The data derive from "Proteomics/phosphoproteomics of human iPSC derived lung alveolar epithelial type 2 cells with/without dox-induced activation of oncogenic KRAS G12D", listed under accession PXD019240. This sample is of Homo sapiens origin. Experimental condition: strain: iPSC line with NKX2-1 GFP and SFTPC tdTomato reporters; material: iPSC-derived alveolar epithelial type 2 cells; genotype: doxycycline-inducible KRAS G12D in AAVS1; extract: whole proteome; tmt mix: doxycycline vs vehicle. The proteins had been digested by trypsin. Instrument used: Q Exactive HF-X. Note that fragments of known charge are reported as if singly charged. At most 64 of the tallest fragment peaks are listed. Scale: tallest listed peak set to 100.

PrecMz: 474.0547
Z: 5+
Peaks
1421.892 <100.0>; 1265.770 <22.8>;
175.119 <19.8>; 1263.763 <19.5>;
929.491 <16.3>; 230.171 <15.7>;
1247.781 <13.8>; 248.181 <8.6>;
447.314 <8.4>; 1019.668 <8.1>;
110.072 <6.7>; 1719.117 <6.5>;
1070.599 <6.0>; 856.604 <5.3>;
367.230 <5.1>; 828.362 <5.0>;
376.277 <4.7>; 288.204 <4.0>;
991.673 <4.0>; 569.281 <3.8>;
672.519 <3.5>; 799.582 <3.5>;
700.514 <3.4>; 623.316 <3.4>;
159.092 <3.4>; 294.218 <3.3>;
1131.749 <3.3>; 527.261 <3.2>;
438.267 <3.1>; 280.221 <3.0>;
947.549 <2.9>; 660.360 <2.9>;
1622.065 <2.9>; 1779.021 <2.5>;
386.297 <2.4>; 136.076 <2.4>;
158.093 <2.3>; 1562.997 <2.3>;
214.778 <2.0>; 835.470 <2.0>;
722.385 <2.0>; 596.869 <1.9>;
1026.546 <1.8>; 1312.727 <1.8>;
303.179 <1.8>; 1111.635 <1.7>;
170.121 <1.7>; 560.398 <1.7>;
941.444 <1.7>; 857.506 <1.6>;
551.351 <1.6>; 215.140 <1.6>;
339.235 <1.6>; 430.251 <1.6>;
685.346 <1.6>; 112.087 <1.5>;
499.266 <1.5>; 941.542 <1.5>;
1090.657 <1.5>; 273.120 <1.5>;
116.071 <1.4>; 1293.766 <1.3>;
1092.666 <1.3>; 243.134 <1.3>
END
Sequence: [TMT6plex]-HC[Carbamidomethyl]WK[TMT6plex]LEILSGDHEQR
Reliability: high
Also possible: none found
Modified residues: a TMT 6/10/11-plex tag on the N-terminus, carbamidomethylation on C2 and a TMT 6/10/11-plex tag on K4 | Elemental formula: C98[13C]8H166N28[15N]2O29S | Theoretical neutral mass: 2365.2367 Da | Share of listed intensity explained: 22% | Protein: La-related protein 7 (LARP7, Q4G0J3) | Position in protein: 517-531 | Protein's organism: Homo sapiens | Residues the ladder does not order: W3-K4, L5-E6, S9-D11, H12-E13
Fragment annotation: 175.119: y1, 303.179: y2, 569.281: y4, 828.362: y7, 941.444: y8, 367.230: b1, 527.261: b2, 1070.599: b4, 1312.727: b6, 158.093: y1-NH3, 339.235: a1, 499.266: a2, 685.346: a3, 110.072: immonium H, 112.087: immonium R-NH3, 159.092: immonium W, 230.171: tag ion